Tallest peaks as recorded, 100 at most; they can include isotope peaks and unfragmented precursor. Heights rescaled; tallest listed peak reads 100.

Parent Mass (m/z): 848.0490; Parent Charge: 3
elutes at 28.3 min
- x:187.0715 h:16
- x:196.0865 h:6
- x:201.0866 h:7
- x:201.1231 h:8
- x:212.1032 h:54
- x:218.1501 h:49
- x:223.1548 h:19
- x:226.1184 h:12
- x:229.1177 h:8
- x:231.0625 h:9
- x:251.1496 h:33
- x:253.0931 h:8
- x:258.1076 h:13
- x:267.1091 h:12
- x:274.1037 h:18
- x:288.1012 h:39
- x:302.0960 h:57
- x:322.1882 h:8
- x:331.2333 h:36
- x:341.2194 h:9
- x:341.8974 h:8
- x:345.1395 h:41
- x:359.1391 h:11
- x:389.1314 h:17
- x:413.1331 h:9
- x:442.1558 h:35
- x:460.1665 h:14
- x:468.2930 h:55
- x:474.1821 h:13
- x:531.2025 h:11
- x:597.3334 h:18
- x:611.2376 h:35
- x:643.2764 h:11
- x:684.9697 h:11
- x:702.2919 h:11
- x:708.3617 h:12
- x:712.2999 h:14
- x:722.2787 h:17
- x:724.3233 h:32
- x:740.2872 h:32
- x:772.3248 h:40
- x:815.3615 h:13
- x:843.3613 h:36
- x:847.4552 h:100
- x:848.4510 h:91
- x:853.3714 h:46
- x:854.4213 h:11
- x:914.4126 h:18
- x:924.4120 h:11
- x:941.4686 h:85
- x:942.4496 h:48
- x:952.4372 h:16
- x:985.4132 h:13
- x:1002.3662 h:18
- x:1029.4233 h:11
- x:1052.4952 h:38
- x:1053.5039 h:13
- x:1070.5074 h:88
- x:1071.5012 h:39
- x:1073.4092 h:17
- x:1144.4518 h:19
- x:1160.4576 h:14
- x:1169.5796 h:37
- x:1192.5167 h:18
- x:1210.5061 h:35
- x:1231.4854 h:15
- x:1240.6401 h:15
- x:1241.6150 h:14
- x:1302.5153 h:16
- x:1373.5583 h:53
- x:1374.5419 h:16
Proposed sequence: ASADDAEDGRDGAAAVESEQEHIAK [0.99]
Formula: C101H160N32O45 | Monoisotopic mass: 2541.1215 Da | Explained intensity: 52% | Backbone bonds with an ion: 14 of 24 | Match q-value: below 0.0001 | From protein: ATP-dependent RNA helicase (LMXM_15_0130, E9AQ10) | Species: Leishmania mexicana
Ions assigned: 187.0715 internal AD; 201.0866 internal AE; 201.1231 y2-NH3; 212.1032 b3-H2O; 218.1501 y2; 223.1548 internal HI-CO; 229.1177 internal VE; 231.0625 internal DD; 251.1496 internal HI; 258.1076 internal EQ; 267.1091 internal EH; 274.1037 internal SAD; 302.0960 internal ADD; 322.1882 internal HIA; 331.2333 y3; 345.1395 b4; 389.1314 internal SADD; 442.1558 b5-H2O; 460.1665 b5; 468.2930 y4; 474.1821 internal ESEQ; 531.2025 b6; 597.3334 y5; 708.3617 y6-NH3; 941.4686 y8; 1029.4233 b21-NH3++; 1052.4952 y9-H2O; 1053.5039 y9-H2O iso1; 1070.5074 y9; 1160.4576 b12; 1169.5796 y10; 1192.5167 y23++; 1231.4854 b13; 1302.5153 b14; 1373.5583 b15

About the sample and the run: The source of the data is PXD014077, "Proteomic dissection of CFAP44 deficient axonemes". This one is from Leishmania mexicana MHOM/GT/2001/U1103. Conditions of this sample: strain: MHOM/GT/2001/U1103 Cas9 T7; material: flagellar skeletons (axonemes) of promastigotes; genotype: parental (Cas9 T7); extract: detergent- and salt-insoluble flagellar skeleton fraction. The proteins underwent trypsin digestion. Instrument: Q Exactive (fragmentation by HCD).